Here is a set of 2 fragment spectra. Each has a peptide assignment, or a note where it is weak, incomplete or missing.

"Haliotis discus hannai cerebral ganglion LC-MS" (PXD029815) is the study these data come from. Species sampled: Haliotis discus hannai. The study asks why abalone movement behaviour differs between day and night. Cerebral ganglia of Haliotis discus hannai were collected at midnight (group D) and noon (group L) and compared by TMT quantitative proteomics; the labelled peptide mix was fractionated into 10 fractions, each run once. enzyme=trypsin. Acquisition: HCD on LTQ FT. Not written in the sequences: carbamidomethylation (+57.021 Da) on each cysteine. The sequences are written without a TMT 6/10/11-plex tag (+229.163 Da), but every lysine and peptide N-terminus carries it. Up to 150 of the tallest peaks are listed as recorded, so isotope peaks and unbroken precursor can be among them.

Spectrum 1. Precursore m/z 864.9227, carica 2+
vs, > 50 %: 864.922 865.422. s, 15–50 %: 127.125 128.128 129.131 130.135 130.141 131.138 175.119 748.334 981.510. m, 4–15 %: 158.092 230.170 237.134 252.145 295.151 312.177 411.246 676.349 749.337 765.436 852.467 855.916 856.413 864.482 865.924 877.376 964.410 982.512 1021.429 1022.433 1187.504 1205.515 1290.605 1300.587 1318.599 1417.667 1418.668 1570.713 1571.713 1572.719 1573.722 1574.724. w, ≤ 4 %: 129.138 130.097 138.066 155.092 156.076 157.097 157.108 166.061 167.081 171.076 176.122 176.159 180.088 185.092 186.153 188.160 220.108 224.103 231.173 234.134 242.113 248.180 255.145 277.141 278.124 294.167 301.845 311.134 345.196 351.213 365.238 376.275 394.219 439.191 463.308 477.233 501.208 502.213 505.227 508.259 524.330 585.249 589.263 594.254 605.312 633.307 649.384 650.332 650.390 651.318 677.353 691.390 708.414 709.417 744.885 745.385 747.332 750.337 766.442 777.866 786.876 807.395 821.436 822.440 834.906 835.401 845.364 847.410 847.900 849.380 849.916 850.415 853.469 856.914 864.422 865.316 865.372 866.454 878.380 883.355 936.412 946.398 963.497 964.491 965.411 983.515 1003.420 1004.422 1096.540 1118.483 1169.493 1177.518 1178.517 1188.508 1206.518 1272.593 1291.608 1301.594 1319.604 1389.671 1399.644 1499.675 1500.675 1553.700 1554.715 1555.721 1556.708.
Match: Q(-17.03)EYDESGPSIVHR (more likely than not)
Neutral mass: 1727.831 Da
Labelled peaks: 127.125 -> reporter; 128.128 -> reporter; 129.131 -> reporter; 129.138 -> reporter; 130.135 -> reporter; 130.141 -> reporter; 131.138 -> reporter; 157.097 -> int(PS-CO); 157.108 -> y1-H2O; 158.092 -> y1-NH3; 167.081 -> int(PS-H2O); 175.119 -> y1; 176.122 -> y1 iso1; 185.092 -> int(PS); 224.103 -> int(SGP-H2O); 230.170 -> intact tag; 231.173 -> intact tag iso1; 237.134 -> int(VH); 242.113 -> int(SGP); 294.167 -> y2-H2O; 295.151 -> y2-NH3; 312.177 -> y2; 394.219 -> y3-NH3; 411.246 -> y3; 524.330 -> y4; 605.312 -> a3; 633.307 -> b3; 691.390 -> y6-NH3; 708.414 -> y6; 709.417 -> y6 iso1; 748.334 -> b4; 749.337 -> b4 iso1; 750.337 -> b4 iso2; 765.436 -> y7; 766.442 -> y7 iso1; 777.866 -> b12^2+; 849.380 -> a5; 852.467 -> y8; 853.469 -> y8 iso1; 855.916 -> precursor-H2O^2+; 856.413 -> precursor-H2O^2+ iso1; 856.914 -> precursor-H2O^2+ iso2; 864.922 -> precursor^2+; 865.422 -> precursor^2+ iso1; 865.924 -> precursor^2+ iso2; 877.376 -> b5; 878.380 -> b5 iso1; 936.412 -> a6; 946.398 -> b6-H2O; 963.497 -> y9-H2O; 964.410 -> b6; 965.411 -> b6 iso1; 981.510 -> y9; 982.512 -> y9 iso1; 983.515 -> y9 iso2; 1003.420 -> b7-H2O; 1004.422 -> b7-H2O iso1; 1021.429 -> b7; 1022.433 -> b7 iso1; 1096.540 -> y10; 1118.483 -> b8; 1177.518 -> a9; 1178.517 -> a9 iso1; 1187.504 -> b9-H2O; 1188.508 -> b9-H2O iso1; 1205.515 -> b9; 1206.518 -> b9 iso1; 1290.605 -> a10; 1291.608 -> a10 iso1; 1300.587 -> b10-H2O; 1301.594 -> b10-H2O iso1; 1318.599 -> b10; 1319.604 -> b10 iso1; 1389.671 -> a11; 1399.644 -> b11-H2O; 1417.667 -> b11; 1418.668 -> b11 iso1; 1554.715 -> b12; 1555.721 -> b12 iso1

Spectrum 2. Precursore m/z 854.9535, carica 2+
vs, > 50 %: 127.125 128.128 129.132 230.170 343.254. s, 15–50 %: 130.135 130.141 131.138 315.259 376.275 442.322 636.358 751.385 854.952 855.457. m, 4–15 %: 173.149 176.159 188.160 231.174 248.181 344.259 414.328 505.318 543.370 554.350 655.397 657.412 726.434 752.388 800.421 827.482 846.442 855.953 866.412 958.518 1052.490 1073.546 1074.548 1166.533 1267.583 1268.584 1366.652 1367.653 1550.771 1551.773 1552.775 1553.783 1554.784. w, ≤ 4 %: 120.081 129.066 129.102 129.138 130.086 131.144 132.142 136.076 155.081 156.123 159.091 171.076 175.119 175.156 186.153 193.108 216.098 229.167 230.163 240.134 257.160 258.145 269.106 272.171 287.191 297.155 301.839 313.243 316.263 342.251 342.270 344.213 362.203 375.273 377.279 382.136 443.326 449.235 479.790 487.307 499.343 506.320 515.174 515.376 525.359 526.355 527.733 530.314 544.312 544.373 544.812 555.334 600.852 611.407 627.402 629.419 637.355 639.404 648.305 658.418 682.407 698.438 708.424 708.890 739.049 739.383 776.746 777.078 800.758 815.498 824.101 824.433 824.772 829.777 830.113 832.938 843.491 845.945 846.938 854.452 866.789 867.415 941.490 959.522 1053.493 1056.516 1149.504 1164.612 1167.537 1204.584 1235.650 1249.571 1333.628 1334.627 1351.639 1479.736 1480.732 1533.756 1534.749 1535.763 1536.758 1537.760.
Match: IVTNWDDMEK (almost certain)
Modified residues: only the fixed ones
Precursor mass error: +1.0 ppm
Bonds covered: 9 of 9
Neutral mass: 1707.892 Da
Labelled peaks: 127.125 -> reporter; 128.128 -> reporter; 129.132 -> reporter; 129.138 -> reporter; 130.135 -> reporter; 130.141 -> reporter; 131.138 -> reporter; 131.144 -> reporter; 132.142 -> reporter iso1; 159.091 -> immonium W; 216.098 -> int(TN); 230.170 -> intact tag; 231.174 -> intact tag iso1; 315.259 -> a1; 316.263 -> a1 iso1; 343.254 -> b1; 344.259 -> b1 iso1; 376.275 -> y1; 377.279 -> y1 iso1; 414.328 -> a2; 442.322 -> b2; 443.326 -> b2 iso1; 487.307 -> y2-H2O; 505.318 -> y2; 506.320 -> y2 iso1; 515.376 -> a3; 525.359 -> b3-H2O; 543.370 -> b3; 544.373 -> b3 iso1; 629.419 -> a4; 636.358 -> y3; 639.404 -> b4-H2O; 657.412 -> b4; 658.418 -> b4 iso1; 751.385 -> y4; 752.388 -> y4 iso1; 815.498 -> a5; 843.491 -> b5; 845.945 -> precursor-H2O^2+; 846.442 -> precursor-NH3^2+; 846.938 -> precursor-NH3^2+ iso1; 854.952 -> precursor^2+; 855.457 -> precursor^2+ iso1; 855.953 -> precursor^2+ iso2; 866.412 -> y5; 867.415 -> y5 iso1; 941.490 -> b6-NH3; 958.518 -> b6; 959.522 -> b6 iso1; 1052.490 -> y6; 1053.493 -> y6 iso1; 1056.516 -> b7-NH3; 1073.546 -> b7; 1074.548 -> b7 iso1; 1149.504 -> y7-NH3; 1166.533 -> y7; 1167.537 -> y7 iso1; 1204.584 -> b8; 1249.571 -> y8-H2O; 1267.583 -> y8; 1268.584 -> y8 iso1; 1333.628 -> b9; 1334.627 -> b9 iso1; 1366.652 -> y9; 1367.653 -> y9 iso1